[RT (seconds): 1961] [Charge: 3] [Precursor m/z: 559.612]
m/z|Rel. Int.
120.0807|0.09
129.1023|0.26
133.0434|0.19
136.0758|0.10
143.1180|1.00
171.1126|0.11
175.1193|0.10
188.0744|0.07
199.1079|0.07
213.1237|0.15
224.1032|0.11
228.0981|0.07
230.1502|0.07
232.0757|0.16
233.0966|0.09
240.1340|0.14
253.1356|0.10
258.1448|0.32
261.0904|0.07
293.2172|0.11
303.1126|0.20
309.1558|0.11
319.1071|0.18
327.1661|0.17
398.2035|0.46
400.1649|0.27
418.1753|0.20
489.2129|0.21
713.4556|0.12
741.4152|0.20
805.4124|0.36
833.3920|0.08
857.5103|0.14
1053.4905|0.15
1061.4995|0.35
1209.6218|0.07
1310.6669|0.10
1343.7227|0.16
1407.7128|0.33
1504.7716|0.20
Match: DGPPTFEKPAM[Oxidation]TIEK - 90%
PTMs: oxidation on M11 | Elemental formula: C74H117N17O25S | Intensity explained: 28% | Bond coverage: 5 of 14 | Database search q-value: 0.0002 | Protein match: Ribulose bisphosphate carboxylase/oxygenase activase, chloroplastic (LOC112292188, A0A2K1JCZ6) | Residues: 380-394
Peaks accounted for: 805.4124 (y7); 1407.7128 (y12); 258.1448 (y2-H2O); 129.1023 (y1-H2O); 741.4152 (y7-CH4SO); 1504.7716 (y13); 1343.7227 (y12-CH4SO); 1310.6669 (y11); 120.0807 (immonium F); 1209.6218 (y10)

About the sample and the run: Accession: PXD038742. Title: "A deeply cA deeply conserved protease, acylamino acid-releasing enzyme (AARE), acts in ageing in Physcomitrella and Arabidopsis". Experimental condition: organism: Physcomitrella patens. Digestion protease: trypsin. Data acquired on Q Exactive.